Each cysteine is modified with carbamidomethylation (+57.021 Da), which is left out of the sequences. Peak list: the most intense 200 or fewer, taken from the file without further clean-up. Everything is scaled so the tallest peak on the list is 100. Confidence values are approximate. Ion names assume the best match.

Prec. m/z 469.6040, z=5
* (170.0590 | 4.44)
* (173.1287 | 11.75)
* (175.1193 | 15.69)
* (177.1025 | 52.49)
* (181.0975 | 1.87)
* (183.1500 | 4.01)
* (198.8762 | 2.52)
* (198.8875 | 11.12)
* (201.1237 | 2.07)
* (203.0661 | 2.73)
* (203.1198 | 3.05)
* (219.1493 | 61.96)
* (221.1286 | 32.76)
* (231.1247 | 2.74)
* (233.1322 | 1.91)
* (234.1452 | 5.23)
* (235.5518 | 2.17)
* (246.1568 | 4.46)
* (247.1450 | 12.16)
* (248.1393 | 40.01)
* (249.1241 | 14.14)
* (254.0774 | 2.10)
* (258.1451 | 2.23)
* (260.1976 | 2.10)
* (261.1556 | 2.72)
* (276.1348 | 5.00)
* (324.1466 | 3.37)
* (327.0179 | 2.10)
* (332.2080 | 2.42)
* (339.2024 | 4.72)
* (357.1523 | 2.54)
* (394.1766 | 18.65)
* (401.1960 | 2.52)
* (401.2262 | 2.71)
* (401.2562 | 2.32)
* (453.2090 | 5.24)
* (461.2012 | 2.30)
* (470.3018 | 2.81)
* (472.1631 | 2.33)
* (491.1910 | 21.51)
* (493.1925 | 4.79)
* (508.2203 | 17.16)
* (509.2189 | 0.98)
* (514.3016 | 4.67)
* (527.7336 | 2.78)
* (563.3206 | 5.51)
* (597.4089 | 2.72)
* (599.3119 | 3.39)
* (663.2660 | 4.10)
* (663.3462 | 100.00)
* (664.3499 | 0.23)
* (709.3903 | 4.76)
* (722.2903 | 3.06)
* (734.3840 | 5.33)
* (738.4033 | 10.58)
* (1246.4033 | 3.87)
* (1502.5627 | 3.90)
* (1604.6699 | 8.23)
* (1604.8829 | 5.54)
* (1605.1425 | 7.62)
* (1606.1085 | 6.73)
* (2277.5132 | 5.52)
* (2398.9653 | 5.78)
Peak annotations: 234.15: y2, 394.18: y3, 508.22: y4, 493.19: y11³⁺, 247.15: b2, 491.19: y4-NH3, 219.15: a2, 509.22: y4 M+1
Candidates:
#1 FVTFEDKHWHSDCFNCSK (confidence 0.90)
Mods: only the fixed ones; Calculated monoisotopic mass: 2342.9837 Da; Backbone bonds with an ion: 5 of 17; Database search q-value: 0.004; Protein: Putative four and A half lim domains (A0A3Q0KNU4); Protein positions: 244-261; Order not shown by the fragments: F1-V2, T3-K7, H8-F14, S17-K18

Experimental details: The sample analysed here came from Schistosoma mansoni. The sample: material: esophageal fragment; time: adult, 45 days after mouse infection. Peptides were generated by digestion with trypsin.